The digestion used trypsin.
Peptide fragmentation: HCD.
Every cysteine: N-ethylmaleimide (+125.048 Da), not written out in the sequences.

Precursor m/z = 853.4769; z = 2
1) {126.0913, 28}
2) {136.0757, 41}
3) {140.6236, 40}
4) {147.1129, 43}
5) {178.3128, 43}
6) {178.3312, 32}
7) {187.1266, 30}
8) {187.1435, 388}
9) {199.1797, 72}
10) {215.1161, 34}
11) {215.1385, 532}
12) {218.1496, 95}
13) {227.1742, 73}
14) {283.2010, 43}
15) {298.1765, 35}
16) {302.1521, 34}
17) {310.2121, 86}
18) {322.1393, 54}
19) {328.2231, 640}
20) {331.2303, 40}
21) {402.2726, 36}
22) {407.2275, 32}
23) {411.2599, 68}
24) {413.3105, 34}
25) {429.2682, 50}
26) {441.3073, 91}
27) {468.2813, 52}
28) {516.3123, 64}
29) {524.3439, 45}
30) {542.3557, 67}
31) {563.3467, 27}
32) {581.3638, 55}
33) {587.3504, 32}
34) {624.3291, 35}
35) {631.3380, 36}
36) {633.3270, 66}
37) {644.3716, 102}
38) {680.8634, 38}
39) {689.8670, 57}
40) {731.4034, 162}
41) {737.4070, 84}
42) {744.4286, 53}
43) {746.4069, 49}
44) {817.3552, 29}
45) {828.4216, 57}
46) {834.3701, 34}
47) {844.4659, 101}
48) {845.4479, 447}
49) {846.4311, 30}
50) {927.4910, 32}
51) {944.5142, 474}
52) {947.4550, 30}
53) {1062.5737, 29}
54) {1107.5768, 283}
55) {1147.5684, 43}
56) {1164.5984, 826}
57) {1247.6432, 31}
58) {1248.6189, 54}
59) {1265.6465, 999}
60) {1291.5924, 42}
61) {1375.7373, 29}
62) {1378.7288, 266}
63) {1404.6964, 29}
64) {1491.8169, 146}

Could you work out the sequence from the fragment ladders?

Precursor m/z = 853.4769, charge = 2+, neutral mass = 1704.939 Da.

y series, read from the C-terminus, starting from water plus a proton (19.018):
y1 147.1129: +128.0951 = K
y2 218.1496: +71.0367 = A
y3 331.2303: +113.0807 = L/I
y4 402.2726: +71.0423 = A
y5 516.3123: +114.0397 = N
y6 587.3504: +71.0381 = A
y7 644.3716: +57.0212 = G
y8 731.4034: +87.0318 = S
y9 845.4479: +114.0445 = N
y10 944.5142: +99.0663 = V
y11 1107.5768: +163.0626 = Y
y12 1164.5984: +57.0216 = G
y13 1265.6465: +101.0481 = T
y14 1378.7288: +113.0823 = L/I
y15 1491.8169: +113.0881 = L/I
Mass difference, last y ion to MH+: 214.13 = a gap that could be L/I + T

Series: b; read from: N-terminus; start: a proton (1.007):
b2 215.1385: +214.1312 = a gap that could be L/I + T
b3 328.2231: +113.0846 = L/I
b4 441.3073: +113.0842 = L/I
b5 542.3557: +101.0484 = T
b(n) 1062.5737: +520.2180 = a stretch that the mass alone does not identify

Putting the steps together: {214.1312}LLTGYVNSGANALAK. This is not a full sequence. Read L as L or I.

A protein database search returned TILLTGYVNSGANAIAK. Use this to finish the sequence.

214.1312 Da is TI, whose residues add up to 214.132.
The whole peptide comes to 1704.941 Da, against 1704.939 measured.

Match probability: 0.99
What each peak is: y1 at 147.11, y2 at 218.15, y3 at 331.23, y4 at 402.27, y5 at 516.31, y6 at 587.35, y7 at 644.37, y8 at 731.40, y9 at 845.45, y10 at 944.51, y11 at 1107.58, y12 at 1164.60, y13 at 1265.65, y13(2+) at 633.33, y14 at 1378.73, y14(2+) at 689.87, y15 at 1491.82, y15(2+) at 746.41, b2 at 215.14, b3 at 328.22, b4 at 441.31, b5 at 542.36, b10 at 1062.57, y9-17 at 828.42, y10-17 at 927.49, y12-17 at 1147.57, y13-18 at 1247.64, y13-17 at 1248.62, y13-18(2+) at 624.33, y14-18(2+) at 680.86, y15-18(2+) at 737.41, b3-18 at 310.21, b5-18 at 524.34, b6-18 at 581.36, b7-18 at 744.43, a2 at 187.14, a4 at 413.31, p-18(2+) at 844.47, internal IL-28 at 199.18, internal IL at 227.17, internal TGY at 322.14, immonium Y at 136.08